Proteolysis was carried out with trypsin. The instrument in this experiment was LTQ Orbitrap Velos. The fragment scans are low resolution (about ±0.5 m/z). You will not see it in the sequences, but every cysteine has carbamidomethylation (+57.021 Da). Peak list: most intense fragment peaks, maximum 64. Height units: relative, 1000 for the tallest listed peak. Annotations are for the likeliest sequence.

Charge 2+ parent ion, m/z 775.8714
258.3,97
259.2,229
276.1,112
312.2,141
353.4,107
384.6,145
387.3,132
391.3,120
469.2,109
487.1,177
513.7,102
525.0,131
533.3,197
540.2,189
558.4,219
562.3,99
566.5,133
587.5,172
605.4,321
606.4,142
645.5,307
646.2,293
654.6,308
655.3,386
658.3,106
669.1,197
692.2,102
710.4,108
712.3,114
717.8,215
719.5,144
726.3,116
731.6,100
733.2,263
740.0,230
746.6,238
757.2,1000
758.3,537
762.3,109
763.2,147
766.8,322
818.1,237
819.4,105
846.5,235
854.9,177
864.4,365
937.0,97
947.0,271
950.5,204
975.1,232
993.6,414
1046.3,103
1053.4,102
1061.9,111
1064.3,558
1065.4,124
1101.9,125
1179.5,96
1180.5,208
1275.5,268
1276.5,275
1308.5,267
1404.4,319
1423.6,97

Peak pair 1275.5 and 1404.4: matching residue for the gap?
Subtraction gives 128.9, which matches the residue mass of glutamate (E) (129.0).

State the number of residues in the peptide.
The peptide is 13 residues long.

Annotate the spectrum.
y2 +EK: 276.1
y5 +SLE: 605.4
y6 +K: 733.2
y7 +M: 864.4
y8 +E: 993.6
y9 +A: 1064.3
y10 +D: 1179.5
y11 +E: 1308.5
y11^2: 655.3
y12^2 +E: 719.5
b4: 487.1
b5 +A: 558.4
b7 +EM: 818.1
b11: 1275.5
b12 +E: 1404.4
b4-18: 469.2
b5-18: 540.2
b6-18: 669.1
precursor-18^2: 766.8
y5 iso1: 606.4
y9 iso1: 1065.4

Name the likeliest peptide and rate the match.
LEEDAEMKSLEEK
Posterior probability: 99%
Close rivals: -

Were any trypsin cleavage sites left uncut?
1, located after K8.

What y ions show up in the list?
y2, y5, y6, y7, y8, y9, y10, y11 and y12.

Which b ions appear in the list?
b4, b5, b7, b11 and b12.

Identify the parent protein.
Lupus La protein (SSB, P05455), residues 217 to 229.